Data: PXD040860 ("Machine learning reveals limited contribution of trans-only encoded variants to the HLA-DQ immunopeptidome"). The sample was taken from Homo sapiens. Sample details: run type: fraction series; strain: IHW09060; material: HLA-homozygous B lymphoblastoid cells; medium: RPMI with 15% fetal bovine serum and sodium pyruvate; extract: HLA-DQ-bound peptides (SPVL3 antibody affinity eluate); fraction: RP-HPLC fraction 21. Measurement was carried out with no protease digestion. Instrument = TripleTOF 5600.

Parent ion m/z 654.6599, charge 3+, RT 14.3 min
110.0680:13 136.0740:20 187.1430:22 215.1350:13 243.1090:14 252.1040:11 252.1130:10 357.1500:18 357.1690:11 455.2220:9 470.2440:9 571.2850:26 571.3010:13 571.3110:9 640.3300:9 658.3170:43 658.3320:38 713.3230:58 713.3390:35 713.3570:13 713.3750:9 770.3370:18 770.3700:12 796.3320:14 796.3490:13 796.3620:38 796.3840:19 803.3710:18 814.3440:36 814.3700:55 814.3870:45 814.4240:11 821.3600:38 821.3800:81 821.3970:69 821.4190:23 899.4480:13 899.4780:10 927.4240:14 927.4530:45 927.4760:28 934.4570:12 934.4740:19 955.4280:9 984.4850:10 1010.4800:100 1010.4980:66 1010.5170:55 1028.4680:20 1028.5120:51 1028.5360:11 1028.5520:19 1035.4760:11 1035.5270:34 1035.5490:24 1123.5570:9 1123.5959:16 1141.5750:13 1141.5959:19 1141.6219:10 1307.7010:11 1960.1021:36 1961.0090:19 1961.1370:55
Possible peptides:
* TPRENDTITIYSTINHS (near certain)
Chemical formula: C83H132N24O31 | Calculated mass: 1960.9490 Da | Bonds covered: 10 of 16 | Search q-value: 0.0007 | Protein match: SLAM family member 6 (SLAMF6, Q96DU3) | Residues: 299-315
Annotation: 136.07 imm(Y), 243.11 y2, 357.15 y3, 357.17 b6^2, 455.22 b8-H2O^2, 470.24 y4, 571.29 y5, 571.30 b10^2, 640.33 y6-H2O, 658.32 y6, 713.32 b6, 796.36 b7-H2O, 803.37 y7-H2O, 814.37 b7, 821.38 y7, 899.45 a8, 927.45 b8, 934.46 y8, 1010.50 b9-H2O, 1028.51 b9, 1035.53 y9, 1123.56 b10-H2O, 1141.58 b10